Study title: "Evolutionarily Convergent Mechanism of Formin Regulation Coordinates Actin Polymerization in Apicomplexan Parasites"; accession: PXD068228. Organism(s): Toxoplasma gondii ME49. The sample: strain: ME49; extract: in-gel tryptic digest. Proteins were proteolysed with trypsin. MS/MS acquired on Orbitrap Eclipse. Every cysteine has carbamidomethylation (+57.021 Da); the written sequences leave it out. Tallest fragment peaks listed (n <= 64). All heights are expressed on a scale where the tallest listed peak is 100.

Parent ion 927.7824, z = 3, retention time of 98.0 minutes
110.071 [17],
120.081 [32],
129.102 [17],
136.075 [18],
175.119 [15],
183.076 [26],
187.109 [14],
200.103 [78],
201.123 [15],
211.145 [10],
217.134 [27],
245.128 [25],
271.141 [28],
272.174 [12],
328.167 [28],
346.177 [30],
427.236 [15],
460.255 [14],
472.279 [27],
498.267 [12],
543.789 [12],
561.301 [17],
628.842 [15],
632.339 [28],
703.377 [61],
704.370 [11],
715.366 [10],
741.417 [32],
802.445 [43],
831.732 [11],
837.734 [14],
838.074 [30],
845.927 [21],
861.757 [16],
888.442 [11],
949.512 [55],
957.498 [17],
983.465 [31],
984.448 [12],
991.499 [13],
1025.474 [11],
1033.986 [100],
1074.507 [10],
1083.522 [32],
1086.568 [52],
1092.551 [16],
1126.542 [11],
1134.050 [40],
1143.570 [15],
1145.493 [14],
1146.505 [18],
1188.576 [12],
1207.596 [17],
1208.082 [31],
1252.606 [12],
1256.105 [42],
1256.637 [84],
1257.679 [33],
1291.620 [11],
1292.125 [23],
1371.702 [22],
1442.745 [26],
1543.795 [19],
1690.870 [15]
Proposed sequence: AQAPFTVTCDFTADGLHFVAATTSPR
Conf.: 99%
Competing matches: n/a
Modifications: only the fixed ones; Calculated mass: 2780.3228 Da; Bond coverage: 21 of 25; Source protein: Eukaryotic translation initiation factor 2A (TGME49_258740, A0A125YPB8); Location: 400-425; Observed mass: 2780.325 Da
Ion assignments:
ion	m/z
H immonium	110.071
F immonium	120.081
y1	175.119
b2-NH3	183.076
b2	200.103
int TV	201.123
int PF-CO	217.134
int PF	245.128
b3	271.141
y2	272.174
int PFT-H2O	328.167
int PFT	346.177
y4	460.255
y10++	543.789
y5	561.301
y12++	628.842
y6	632.339
y7	703.377
y8	802.445
y23+++	837.734
y23+++ isotope	838.074
y16++	845.927
y9	949.512
y18++	983.465
y19-NH3++	1025.474
y19++	1033.986
y20-H2O++	1074.507
y20++	1083.522
y10	1086.568
y21++	1134.050
y22++	1207.596
y23++	1256.105
y24++	1291.620
y24++ isotope	1292.125
y13	1371.702
y14	1442.745
y15	1543.795
y16	1690.870